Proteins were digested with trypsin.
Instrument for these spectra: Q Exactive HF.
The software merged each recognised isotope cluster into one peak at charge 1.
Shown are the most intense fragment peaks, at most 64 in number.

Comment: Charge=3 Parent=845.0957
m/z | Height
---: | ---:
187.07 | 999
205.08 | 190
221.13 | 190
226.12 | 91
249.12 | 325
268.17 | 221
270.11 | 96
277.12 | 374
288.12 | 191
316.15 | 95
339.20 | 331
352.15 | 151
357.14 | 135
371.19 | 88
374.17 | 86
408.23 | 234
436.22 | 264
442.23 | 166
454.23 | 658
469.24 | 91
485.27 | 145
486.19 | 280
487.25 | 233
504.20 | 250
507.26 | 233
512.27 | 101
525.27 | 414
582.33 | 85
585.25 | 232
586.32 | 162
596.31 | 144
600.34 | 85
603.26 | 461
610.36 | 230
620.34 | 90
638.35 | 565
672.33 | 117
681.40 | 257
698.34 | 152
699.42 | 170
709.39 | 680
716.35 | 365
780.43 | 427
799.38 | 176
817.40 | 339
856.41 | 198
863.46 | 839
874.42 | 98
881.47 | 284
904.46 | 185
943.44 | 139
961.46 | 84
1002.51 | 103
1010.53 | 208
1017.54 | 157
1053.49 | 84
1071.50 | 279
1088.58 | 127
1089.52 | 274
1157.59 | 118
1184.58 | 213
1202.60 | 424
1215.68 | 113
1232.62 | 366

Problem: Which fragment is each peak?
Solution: 205.08 -> y2, 352.15 -> y3, 1232.62 -> y13, 187.07 -> b2, 288.12 -> b3, 504.20 -> b5, 603.26 -> b6, 716.35 -> b7, 817.40 -> b8, 874.42 -> b9, 961.46 -> b10, 1089.52 -> b11, 1202.60 -> b12, 270.11 -> b3-H2O, 357.14 -> b4-H2O, 486.19 -> b5-H2O, 585.25 -> b6-H2O, 698.34 -> b7-H2O, 856.41 -> b9-H2O, 943.44 -> b10-H2O, 1071.50 -> b11-H2O, 1184.58 -> b12-H2O, 268.17 -> internal PGL, 316.15 -> internal SEV, 339.20 -> internal PGLA, 371.19 -> internal LADA, 374.17 -> internal TGSQ, 454.23 -> internal PGLAD, 525.27 -> internal PGLADA

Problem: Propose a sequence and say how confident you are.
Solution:
1. DATSEVLTGSQLVPGLADALAATFEG, probability 0.99

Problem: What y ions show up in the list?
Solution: y2, y3 and y13.